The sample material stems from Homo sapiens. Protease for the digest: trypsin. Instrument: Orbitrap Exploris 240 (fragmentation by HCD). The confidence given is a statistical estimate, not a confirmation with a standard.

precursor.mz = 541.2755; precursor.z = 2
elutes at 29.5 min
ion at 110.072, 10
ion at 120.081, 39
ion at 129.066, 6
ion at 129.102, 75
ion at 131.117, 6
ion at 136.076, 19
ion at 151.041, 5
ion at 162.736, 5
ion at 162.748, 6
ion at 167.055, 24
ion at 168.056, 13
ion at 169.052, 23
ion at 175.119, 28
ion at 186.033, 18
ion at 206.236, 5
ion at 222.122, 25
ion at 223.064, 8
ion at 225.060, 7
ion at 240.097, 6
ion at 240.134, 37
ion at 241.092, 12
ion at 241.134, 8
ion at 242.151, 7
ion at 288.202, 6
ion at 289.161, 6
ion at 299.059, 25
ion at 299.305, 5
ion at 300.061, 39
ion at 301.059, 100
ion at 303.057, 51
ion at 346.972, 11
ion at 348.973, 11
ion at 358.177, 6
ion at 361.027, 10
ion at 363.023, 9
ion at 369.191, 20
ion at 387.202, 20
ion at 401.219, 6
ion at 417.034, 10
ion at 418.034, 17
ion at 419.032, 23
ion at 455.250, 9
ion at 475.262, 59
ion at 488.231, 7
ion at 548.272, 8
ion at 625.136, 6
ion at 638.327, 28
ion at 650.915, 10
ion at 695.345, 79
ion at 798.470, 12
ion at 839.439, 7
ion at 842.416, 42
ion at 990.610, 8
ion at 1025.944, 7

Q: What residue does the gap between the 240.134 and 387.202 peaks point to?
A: The distance between the peaks is 147.068, which fits the residue mass of phenylalanine (F), 147.068.

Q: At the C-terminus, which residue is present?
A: Arginine, R.

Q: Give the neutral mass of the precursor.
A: 1080.536 Da, from (m/z − 1.00728) × 2.

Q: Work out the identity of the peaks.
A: [(695.345, "y(6)"), (475.262, "y(4)"), (842.416, "y(7)"), (120.081, "immonium F"), (240.134, "b(2)"), (638.327, "y(5)"), (175.119, "y(1)"), (222.122, "b(2)-H2O"), (387.202, "b(3)"), (369.191, "b(3)-H2O"), (136.076, "immonium Y"), (289.161, "y(2)")]

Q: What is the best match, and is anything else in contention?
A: [-17.0265]-QKFGYSVNR, high

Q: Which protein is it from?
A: Nucleolar protein 16 (NOP16, Q9Y3C1), residues 11 to 19.

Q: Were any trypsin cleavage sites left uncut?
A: 1 missed: after K2.

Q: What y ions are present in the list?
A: y1, y2, y4, y5, y6 and y7.

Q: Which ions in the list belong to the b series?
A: b2 and b3.